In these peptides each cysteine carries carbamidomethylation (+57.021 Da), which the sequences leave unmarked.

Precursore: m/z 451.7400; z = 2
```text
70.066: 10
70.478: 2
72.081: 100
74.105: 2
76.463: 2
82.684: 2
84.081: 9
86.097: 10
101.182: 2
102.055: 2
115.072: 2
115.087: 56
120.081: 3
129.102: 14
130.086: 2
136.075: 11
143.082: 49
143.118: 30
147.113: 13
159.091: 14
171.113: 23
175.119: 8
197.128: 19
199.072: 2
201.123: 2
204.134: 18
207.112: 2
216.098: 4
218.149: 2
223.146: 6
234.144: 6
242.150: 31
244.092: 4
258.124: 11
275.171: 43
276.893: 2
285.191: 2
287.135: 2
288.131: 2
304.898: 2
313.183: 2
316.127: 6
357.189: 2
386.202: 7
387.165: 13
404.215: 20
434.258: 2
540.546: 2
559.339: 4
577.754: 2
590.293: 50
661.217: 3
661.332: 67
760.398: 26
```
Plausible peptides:
1. AAVAWEAGK, 0.99
Molecular formula: C41H63N11O12
Monoisotopic mass: 901.4658 Da
Cleavages seen: 7 of 8
Taxon: Verticillium dahliae
Order not fixed by the main ion series: none
Annotation:
  72.081 Imm-V
  84.081 Imm-K-NH3
  102.055 Imm-E
  115.087 a2
  129.102 y1-H2O
  130.086 y1-NH3
  143.082 b2
  143.118 internal AV-CO
  147.113 y1
  159.091 Imm-W
  171.113 internal AV
  204.134 y2
  242.150 b3
  258.124 internal AW
  275.171 y3
  285.191 a4
  287.135 y5-NH3++
  288.131 internal WE-CO
  313.183 b4
  316.127 internal WE
  386.202 y4-H2O
  387.165 internal AWE
  404.215 y4
  590.293 y5
  661.332 y6
  760.398 y7

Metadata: Organism of origin: Verticillium dahliae JR2. Proteolytic enzyme: trypsin. The data come from Q Exactive HF. These are deconvoluted peaks, so an ion of higher charge, the precursor included, can appear at its 1+ m/z.